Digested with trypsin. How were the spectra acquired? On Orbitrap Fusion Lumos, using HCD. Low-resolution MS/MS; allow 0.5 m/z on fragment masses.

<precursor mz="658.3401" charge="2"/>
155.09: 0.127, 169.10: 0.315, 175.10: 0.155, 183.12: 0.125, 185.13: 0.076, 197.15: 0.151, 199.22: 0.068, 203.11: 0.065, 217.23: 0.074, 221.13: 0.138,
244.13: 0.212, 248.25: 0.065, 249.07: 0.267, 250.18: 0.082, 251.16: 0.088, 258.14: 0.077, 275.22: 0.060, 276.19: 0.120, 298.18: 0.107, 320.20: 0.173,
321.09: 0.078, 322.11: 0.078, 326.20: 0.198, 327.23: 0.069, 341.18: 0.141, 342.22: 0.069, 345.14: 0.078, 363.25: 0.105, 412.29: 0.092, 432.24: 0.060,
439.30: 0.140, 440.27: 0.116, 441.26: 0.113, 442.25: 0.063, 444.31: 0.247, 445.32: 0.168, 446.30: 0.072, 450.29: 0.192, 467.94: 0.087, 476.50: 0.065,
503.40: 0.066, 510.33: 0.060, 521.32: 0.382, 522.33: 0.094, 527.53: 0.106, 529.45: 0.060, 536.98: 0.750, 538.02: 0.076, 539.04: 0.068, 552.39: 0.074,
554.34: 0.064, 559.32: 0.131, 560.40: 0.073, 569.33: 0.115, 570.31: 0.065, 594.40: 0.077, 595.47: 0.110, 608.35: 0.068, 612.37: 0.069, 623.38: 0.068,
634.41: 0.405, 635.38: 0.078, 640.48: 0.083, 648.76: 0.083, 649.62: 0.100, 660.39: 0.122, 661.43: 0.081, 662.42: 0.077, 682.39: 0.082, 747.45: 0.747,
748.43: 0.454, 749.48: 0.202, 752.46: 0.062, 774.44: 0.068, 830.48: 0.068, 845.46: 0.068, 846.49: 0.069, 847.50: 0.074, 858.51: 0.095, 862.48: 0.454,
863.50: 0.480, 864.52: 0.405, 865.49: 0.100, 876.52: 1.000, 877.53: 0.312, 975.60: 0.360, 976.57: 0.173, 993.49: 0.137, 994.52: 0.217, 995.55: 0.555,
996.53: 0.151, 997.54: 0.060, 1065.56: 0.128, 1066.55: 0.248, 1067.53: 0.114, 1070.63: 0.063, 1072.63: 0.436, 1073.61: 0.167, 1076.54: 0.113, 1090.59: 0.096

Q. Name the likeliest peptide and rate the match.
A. AGDPVELIASSEK, probability 99%

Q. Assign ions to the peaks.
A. {"876.52": "y8", "536.98": "y10^2+", "747.45": "y7", "748.43": "y7 isotope", "1072.63": "y10", "634.41": "y6", "521.32": "y5", "975.60": "y9", "877.53": "y8 isotope", "244.13": "b3", "450.29": "y4", "976.57": "y9 isotope", "1073.61": "y10 isotope", "341.18": "b4", "276.19": "y2", "440.27": "b5", "569.33": "b6", "363.25": "y3", "649.62": "parent-H2O^2+", "858.51": "y8-H2O", "522.33": "y5 isotope", "412.29": "a5", "682.39": "b7", "345.14": "y3-H2O", "635.38": "y6 isotope", "258.14": "y2-H2O", "594.40": "y11^2+", "432.24": "y4-H2O"}

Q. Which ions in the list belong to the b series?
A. b3, b4, b5, b6 and b7.

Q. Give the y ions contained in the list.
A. y2, y3, y4, y5, y6, y7, y8, y9, y10 and y11.

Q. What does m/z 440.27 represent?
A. At m/z 440.27: b5, corresponding to the first 5 residues (AGDPV), charge 1+.

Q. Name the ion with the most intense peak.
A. The annotation at m/z 876.52 is y8, which stands for the last 8 residues (ELIASSEK), charge 1+.